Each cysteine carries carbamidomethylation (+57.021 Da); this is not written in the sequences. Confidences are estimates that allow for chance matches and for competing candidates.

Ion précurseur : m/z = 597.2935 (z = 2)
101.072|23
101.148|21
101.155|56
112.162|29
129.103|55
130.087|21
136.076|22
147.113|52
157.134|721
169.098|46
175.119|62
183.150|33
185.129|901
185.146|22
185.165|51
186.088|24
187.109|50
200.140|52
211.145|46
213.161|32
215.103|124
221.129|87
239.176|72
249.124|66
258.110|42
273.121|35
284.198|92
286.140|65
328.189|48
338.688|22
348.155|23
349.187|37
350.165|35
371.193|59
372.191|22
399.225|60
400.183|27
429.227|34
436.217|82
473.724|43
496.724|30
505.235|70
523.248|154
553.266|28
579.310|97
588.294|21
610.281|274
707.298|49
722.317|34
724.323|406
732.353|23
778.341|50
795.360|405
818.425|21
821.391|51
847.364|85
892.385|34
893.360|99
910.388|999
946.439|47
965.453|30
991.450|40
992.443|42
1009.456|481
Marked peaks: 175.12 (y1+), 349.19 (y3+), 436.22 (y4+), 523.25 (y5+), 610.28 (y6+), 724.32 (y7+), 795.36 (y8+), 910.39 (y9+), 1009.46 (y10+), 505.24 (y10++), 185.13 (b2+), 284.20 (b3+), 399.23 (b4+), 707.30 (y7-NH3+), 778.34 (y8-NH3+), 892.39 (y9-H2O+), 893.36 (y9-NH3+), 991.45 (y10-H2O+), 496.72 (y10-NH3++), 553.27 (y11-NH3++), 157.13 (a2+), 185.17 (internal-LV-CO), 186.09 (internal-AN), 187.11 (internal-VD-CO), 213.16 (internal-LV), 215.10 (internal-VD), 273.12 (internal-ANS), 286.14 (internal-VDA), 328.19 (internal-LVD), 400.18 (internal-VDAN)
Peptide call: ALVDANSSSSSR
Probability: 99%
Formula: C46H80N16O21
Theoretical neutral mass: 1192.5684 Da
Error: +3.4 ppm
Explained intensity: 79%
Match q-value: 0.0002
Neutral mass: 1192.572 Da
Order not shown by the fragments: A1-L2

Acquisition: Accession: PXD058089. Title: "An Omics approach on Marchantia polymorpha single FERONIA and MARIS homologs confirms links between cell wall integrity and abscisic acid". Sample from Marchantia polymorpha. Recorded for this sample: run type: fraction series; material: thallus with rhizoids; pooled conditions: Tak-1, Tak-2, Mpfer-1, Mpmri-1; extract: strong cation exchange fractionation; fraction: SCX fraction 5. The proteins were cleaved with trypsin. For these measurements the instrument was Q Exactive Plus and fragmentation was done by HCD.